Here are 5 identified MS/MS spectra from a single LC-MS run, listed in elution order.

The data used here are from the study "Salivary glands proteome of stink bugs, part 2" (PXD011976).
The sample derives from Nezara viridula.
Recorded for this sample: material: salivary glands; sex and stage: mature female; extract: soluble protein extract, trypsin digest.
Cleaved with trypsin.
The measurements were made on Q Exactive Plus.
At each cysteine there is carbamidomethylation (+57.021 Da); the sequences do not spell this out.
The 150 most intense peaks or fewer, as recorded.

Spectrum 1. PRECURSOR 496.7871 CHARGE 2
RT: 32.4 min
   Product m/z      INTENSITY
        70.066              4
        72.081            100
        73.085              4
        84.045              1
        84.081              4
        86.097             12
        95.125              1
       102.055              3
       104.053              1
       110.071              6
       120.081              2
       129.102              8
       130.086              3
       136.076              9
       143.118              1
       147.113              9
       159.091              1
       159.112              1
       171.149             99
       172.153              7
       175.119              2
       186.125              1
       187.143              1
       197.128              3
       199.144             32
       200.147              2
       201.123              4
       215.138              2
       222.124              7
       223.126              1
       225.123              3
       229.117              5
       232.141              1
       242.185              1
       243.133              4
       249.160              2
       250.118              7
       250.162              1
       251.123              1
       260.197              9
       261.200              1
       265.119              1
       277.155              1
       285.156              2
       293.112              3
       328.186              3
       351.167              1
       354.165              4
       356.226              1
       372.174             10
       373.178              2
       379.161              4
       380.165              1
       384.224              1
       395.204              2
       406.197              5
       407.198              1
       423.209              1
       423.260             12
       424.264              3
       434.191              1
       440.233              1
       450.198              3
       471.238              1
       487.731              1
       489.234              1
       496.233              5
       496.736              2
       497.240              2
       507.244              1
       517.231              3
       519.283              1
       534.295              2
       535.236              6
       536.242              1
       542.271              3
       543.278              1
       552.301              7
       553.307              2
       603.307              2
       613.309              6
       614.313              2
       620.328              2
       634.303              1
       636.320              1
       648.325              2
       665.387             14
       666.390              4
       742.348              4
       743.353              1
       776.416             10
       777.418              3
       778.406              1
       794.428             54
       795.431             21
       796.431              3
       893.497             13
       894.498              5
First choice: VVELEYLK - 0.99
Mass error: +0.7 ppm; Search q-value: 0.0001; Protein's organism: Nezara viridula; Measured neutral mass: 991.560 Da
Annotation:
imm(V) 72.081
a2 171.149
y6 794.428
b2 199.144
y6 isotope 795.431
y5 665.387
y7 893.497
imm(L/I) 86.097
y3 423.260
y6-H2O 776.416
int. ELE 372.174
imm(Y) 136.076
y2 260.197
y1 147.113
y1-H2O 129.102
a2 isotope 172.153
y4 552.301
int. ELEY 535.236
y7 isotope 894.498
int. LEY 406.197
int. VE 229.117
imm(K-NH3) 84.081
y5 isotope 666.390
int. EL 243.133
int. ELE-H2O 354.165
imm(V) isotope 73.085
int. VE-CO 201.123
b3 328.186
y1-NH3 130.086
y6-H2O isotope 777.418
int. EY 293.112
imm(E) 102.055
y3 isotope 424.264
y6 2nd isotope 796.431
int. EL-H2O 225.123
int. EL-CO 215.138
y4 isotope 553.307
y4-H2O 534.295
b2 isotope 200.147
int. YL-CO 249.160
int. ELE isotope 373.178
imm(E-H2O) 84.045
y2-H2O 242.185
int. LEYL 519.283
int. LEY isotope 407.198
y2 isotope 261.200
int. ELEY isotope 536.242
int. YL 277.155
int. EY-CO 265.119
int. YL-CO isotope 250.162

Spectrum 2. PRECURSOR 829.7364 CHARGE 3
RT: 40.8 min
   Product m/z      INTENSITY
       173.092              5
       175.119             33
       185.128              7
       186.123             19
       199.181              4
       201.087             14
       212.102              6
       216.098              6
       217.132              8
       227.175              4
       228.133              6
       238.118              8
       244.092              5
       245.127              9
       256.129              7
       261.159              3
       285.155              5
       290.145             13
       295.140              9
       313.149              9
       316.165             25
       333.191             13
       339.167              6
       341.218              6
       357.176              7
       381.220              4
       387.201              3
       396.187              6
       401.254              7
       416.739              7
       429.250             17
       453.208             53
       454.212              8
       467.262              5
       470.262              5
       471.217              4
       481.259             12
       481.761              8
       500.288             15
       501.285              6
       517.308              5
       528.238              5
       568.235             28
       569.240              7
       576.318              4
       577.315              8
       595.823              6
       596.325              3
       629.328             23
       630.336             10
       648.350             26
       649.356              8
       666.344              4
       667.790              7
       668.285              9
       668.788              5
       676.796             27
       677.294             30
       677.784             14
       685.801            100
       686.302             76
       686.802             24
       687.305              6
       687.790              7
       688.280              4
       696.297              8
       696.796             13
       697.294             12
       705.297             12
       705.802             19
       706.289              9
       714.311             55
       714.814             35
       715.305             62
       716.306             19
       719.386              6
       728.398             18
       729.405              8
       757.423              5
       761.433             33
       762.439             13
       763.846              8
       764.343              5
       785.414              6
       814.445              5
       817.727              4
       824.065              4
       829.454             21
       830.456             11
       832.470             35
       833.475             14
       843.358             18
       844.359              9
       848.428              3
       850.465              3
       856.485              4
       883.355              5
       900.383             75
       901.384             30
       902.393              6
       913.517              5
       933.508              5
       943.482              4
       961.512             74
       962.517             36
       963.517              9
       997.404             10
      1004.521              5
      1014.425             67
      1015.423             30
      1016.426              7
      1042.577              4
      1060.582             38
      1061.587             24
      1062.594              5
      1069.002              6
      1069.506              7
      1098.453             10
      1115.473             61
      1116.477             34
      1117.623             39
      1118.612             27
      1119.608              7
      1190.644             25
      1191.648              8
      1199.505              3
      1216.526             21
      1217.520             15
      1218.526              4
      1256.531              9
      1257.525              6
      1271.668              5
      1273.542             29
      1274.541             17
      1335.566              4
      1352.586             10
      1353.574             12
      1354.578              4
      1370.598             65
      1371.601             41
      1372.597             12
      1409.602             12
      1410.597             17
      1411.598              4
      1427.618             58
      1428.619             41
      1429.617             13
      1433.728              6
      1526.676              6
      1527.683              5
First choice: FGKPFALAEVGPGTTNGQFDYDR - 0.99
Mass error: +0.3 ppm; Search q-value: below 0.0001; Measured neutral mass: 2486.187 Da
Annotation:
y12²⁺ 685.801
y12²⁺ isotope 686.302
y7 900.383
b9 961.512
y8 1014.425
y12 1370.598
y5 715.305
y9 1115.473
y13 1427.618
y13²⁺ 714.311
y3 453.208
y12 isotope 1371.601
y13 isotope 1428.619
b10 1060.582
b9 isotope 962.517
y13²⁺ isotope 714.814
b8 832.470
y9 isotope 1116.477
b7 761.433
y1 175.119
y12-NH3²⁺ 677.294
y8 isotope 1015.423
y7 isotope 901.384
y11 1273.542
y4 568.235
y12-H2O²⁺ 676.796
b6 648.350
b3-NH3 316.165
y12²⁺ 2nd isotope 686.802
b10 isotope 1061.587
int. PFALAE 629.328
y10 1216.526
y13-NH3²⁺ 705.802
y5 isotope 716.306
int. GK 186.123
y6 843.358
y11 isotope 1274.541
y13-NH3 1410.597
int. PFAL 429.250
int. PFALA 500.288
y10 isotope 1217.520
int. AE 201.087
b8 isotope 833.475
b3 333.191
b7 isotope 762.439
y2 290.145
y13 2nd isotope 1429.617
y12 2nd isotope 1372.597
y12-NH3 1353.574
b9²⁺ 481.259
y13-H2O 1409.602
int. PFALAE isotope 630.336
y9-NH3 1098.453
y12-H2O 1352.586
y8-NH3 997.404
int. PF 245.127
int. GPGT 313.149
b9 2nd isotope 963.517
y6 isotope 844.359
int. PGT-H2O 238.118
int. PF-CO 217.132
y3 isotope 454.212
y14²⁺ 763.846
b6 isotope 649.356
b5 577.315
b9²⁺ isotope 481.761
int. PGT 256.129
y8 2nd isotope 1016.426
b8²⁺ 416.739
int. AL 185.128
y4 isotope 569.240
y20-H2O²⁺ isotope 1069.506
int. AEVG 357.176
y7 2nd isotope 902.393
int. GPG 212.102
y20-H2O²⁺ 1069.002
y14 1526.676
int. TN 216.098
y12²⁺ 3rd isotope 687.305
y14 isotope 1527.683
int. AE-CO 173.092
b10 2nd isotope 1062.594
int. PGTTNG 528.238
b13 1271.668
y7-NH3 883.355
y14²⁺ isotope 764.343
y12-NH3 isotope 1354.578
y10 2nd isotope 1218.526
precursor-NH3³⁺ 824.065
int. PGTTN 471.217
y13-NH3 isotope 1411.598
b7²⁺ 381.220
b10-H2O 1042.577
y10-NH3 1199.505

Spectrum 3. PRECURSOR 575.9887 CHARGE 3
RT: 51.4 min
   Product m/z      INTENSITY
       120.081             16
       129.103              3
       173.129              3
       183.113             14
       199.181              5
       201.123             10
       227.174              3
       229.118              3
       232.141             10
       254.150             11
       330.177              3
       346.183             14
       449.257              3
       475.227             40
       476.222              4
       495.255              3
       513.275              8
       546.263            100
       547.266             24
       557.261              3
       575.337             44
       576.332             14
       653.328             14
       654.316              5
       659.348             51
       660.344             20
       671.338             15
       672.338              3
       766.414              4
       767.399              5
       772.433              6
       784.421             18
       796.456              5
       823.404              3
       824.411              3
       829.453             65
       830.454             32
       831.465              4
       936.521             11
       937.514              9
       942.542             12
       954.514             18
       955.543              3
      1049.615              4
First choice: LSAPSTNLLGLLAENGR - 0.99
Mass error: +1.3 ppm; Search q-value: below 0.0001; Protein's organism: Nezara viridula; Measured neutral mass: 1724.944 Da
Annotation:
y5 546.263
y8 829.453
y6 659.348
y4 475.227
y8 isotope 830.454
y5 isotope 547.266
b8 784.421
b7 671.338
y3 346.183
b2-H2O 183.113
b7-H2O 653.328
y9 942.542
b10-H2O 936.521
b3-H2O 254.150
b2 201.123
y2 232.141
y7 772.433
b7-NH3 654.316
b8-NH3 767.399
int. LL-CO 199.181
y8 2nd isotope 831.465
b8-H2O 766.414
b7 isotope 672.338
y6²⁺ 330.177
int. LL 227.174
a2 173.129

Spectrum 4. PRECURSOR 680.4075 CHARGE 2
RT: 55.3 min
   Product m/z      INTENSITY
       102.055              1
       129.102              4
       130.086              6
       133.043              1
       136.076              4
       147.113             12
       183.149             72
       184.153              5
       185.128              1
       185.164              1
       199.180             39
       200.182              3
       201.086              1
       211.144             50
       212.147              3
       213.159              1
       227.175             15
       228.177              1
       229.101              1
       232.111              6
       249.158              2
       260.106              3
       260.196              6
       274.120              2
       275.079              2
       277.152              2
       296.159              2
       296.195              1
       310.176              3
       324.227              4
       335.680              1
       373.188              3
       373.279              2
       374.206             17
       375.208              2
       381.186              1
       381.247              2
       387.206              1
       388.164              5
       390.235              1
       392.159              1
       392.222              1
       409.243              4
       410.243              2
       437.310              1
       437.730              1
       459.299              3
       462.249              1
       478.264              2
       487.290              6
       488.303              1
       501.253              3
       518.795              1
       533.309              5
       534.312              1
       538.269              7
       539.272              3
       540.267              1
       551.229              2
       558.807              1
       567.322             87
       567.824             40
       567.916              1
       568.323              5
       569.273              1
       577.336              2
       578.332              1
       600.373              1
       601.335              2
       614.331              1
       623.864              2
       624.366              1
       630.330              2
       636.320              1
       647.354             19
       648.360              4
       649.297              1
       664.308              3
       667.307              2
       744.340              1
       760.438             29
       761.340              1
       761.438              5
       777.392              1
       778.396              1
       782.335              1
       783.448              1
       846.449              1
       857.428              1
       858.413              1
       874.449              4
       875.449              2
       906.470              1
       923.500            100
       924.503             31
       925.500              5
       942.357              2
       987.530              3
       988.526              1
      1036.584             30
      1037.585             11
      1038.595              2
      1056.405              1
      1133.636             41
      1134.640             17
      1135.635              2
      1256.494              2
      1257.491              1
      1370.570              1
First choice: LLPLYINCLLK - 0.99
Mass error: +0.6 ppm; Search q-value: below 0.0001; Protein's organism: Nezara viridula; Measured neutral mass: 1358.800 Da
Annotation:
y7 923.500
y9²⁺ 567.322
int. LP-CO 183.149
int. LP 211.144
y9 1133.636
y9²⁺ isotope 567.824
a2 199.180
y7 isotope 924.503
y8 1036.584
y6 760.438
y5 647.354
y9 isotope 1134.640
int. PLY 374.206
b2 227.175
y1 147.113
y8 isotope 1037.585
y2 260.196
int. LPLY 487.290
y1-NH3 130.086
y6 isotope 761.438
y9²⁺ 2nd isotope 568.323
y7 2nd isotope 925.500
int. LP-CO isotope 184.153
y4 533.309
int. INC 388.164
y5 isotope 648.360
y1-H2O 129.102
imm(Y) 136.076
b3 324.227
b8 987.530
int. LP isotope 212.147
a2 isotope 200.182
int. LY-CO 249.158
y10²⁺ 623.864
y9 2nd isotope 1135.635
int. NC 275.079
int. YINC 551.229
int. PLYIN 601.335
int. PLY isotope 375.208
int. LY 277.152
int. CL 274.120
y3 373.279
y8 2nd isotope 1038.595
y5-NH3 630.330
imm(C(cam)) 133.043
y7-NH3 906.470
y4 isotope 534.312
y10²⁺ isotope 624.366
b2 isotope 228.177
y9-NH3²⁺ 558.807
b5 600.373
b8 isotope 988.526
y7²⁺ 462.249
y8²⁺ 518.795
int. LYI 390.235
b4 437.310
int. CLL 387.206

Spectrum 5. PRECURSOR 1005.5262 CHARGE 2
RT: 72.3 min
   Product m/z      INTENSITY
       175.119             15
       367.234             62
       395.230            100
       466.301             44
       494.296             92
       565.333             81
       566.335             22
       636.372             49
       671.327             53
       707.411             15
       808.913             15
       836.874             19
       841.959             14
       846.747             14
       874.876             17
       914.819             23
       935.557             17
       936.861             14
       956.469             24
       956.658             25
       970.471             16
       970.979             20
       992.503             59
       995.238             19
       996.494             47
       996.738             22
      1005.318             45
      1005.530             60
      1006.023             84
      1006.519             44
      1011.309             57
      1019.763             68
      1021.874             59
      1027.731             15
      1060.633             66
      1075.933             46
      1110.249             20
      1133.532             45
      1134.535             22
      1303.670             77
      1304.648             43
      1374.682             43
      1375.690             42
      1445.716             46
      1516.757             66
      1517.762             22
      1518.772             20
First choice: (pyro)-QIGLVAAAGIYALDHMVER - 0.99
Mass error: -1.3 ppm; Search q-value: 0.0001; Protein's organism: Nezara viridula; Measured neutral mass: 2009.038 Da
Annotation:
b4 395.230
b5 494.296
precursor²⁺ isotope 1006.023
b6 565.333
y14 1516.757
a4 367.234
precursor²⁺ 1005.530
y5 671.327
b7 636.372
y13 1445.716
y9 1133.532
precursor²⁺ 2nd isotope 1006.519
a5 466.301
y12 1374.682
y12 isotope 1375.690
y14 isotope 1517.762
y9 isotope 1134.535
b6 isotope 566.335
y14 2nd isotope 1518.772
y8 970.471
b8 707.411
y1 175.119